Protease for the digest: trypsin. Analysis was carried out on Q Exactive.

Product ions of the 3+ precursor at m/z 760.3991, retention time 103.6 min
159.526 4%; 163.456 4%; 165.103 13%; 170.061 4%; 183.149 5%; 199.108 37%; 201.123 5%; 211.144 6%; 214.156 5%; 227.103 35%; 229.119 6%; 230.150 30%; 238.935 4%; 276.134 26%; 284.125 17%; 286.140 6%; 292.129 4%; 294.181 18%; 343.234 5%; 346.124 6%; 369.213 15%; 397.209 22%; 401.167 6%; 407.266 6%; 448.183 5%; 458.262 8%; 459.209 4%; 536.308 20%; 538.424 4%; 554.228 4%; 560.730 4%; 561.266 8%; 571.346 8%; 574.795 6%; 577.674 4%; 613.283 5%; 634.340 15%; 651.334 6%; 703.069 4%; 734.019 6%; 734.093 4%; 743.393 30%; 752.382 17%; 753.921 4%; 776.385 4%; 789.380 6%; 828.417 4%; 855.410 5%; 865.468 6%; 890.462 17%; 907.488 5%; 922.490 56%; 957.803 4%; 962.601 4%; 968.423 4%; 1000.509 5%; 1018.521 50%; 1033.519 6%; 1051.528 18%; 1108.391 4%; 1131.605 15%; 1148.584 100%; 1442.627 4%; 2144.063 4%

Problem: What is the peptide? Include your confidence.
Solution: TKIDIGDFQLPEGLTDELFK (prob. 99%)

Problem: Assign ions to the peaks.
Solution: y(2) = 294.18 | y(3) = 407.27 | y(4) = 536.31 | y(5) = 651.33 | y(6) = 752.38 | y(7) = 865.47 | y(8) = 922.49 | y(9) = 1051.53 | y(10) = 1148.58 | y(10)²⁺ = 574.80 | b(2) = 230.15 | b(3) = 343.23 | b(4) = 458.26 | b(5) = 571.35 | b(7) = 743.39 | b(8) = 890.46 | b(9) = 1018.52 | b(10) = 1131.61 | y(9)-H2O = 1033.52 | b(9)-H2O = 1000.51 | internal LP-CO = 183.15 | internal PE-CO = 199.11 | internal ID-CO = 201.12 | internal LP = 211.14 | internal PE = 227.10 | internal ID = 229.12 | internal FQ = 276.13 | internal PEG = 284.13 | internal DIG = 286.14 | internal TDE = 346.12 | internal LPEG = 397.21 | internal DIGD = 401.17 | internal GDFQ = 448.18 | internal LTDE = 459.21 | internal PEGLTD = 613.28